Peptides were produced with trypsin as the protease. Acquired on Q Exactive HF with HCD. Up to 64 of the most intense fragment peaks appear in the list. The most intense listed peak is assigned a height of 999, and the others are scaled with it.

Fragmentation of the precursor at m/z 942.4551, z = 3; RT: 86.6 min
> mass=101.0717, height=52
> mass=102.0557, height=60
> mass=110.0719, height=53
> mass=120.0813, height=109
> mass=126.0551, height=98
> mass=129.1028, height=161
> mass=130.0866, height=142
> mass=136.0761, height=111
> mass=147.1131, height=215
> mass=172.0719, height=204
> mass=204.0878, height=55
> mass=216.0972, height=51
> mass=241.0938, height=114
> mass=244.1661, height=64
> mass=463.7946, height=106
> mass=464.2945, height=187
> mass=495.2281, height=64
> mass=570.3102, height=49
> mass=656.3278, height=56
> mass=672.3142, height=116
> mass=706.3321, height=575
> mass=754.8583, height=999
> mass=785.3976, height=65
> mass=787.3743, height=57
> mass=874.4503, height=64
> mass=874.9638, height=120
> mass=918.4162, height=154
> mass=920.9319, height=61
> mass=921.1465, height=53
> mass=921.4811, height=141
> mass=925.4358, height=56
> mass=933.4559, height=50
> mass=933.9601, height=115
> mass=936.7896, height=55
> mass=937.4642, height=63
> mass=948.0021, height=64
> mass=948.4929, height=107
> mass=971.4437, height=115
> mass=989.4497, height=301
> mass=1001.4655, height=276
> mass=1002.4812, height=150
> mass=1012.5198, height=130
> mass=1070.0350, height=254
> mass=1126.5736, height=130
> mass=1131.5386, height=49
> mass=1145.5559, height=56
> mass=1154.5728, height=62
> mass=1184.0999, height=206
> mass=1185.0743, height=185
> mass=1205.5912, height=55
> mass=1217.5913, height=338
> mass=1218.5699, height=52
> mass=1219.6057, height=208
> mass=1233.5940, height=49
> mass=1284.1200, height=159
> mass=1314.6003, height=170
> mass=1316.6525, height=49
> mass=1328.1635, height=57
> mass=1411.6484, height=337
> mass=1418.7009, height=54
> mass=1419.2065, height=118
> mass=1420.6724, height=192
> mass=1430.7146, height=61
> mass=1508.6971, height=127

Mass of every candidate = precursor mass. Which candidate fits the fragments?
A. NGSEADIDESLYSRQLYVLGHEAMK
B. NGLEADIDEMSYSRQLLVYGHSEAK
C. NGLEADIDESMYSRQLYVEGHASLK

NGSEADIDESLYSRQLYVLGHEAMK, listed as A. Looking at matched b and y ions, we get 11 for A, 2 for B and 2 for C.

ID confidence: 0.99
Peak labels:
101.0717	imm(Q)
102.0557	imm(E)
110.0719	imm(H)
129.1028	y1-H2O
130.0866	y1-NH3
136.0761	imm(Y)
147.1131	y1
172.0719	b2
241.0938	b3-H2O
672.3142	y6
785.3976	y7
948.0021	y16++
971.4437	b17++
1012.5198	y17++
1070.0350	y18++
1126.5736	y19++
1219.6057	y21++
1284.1200	y22++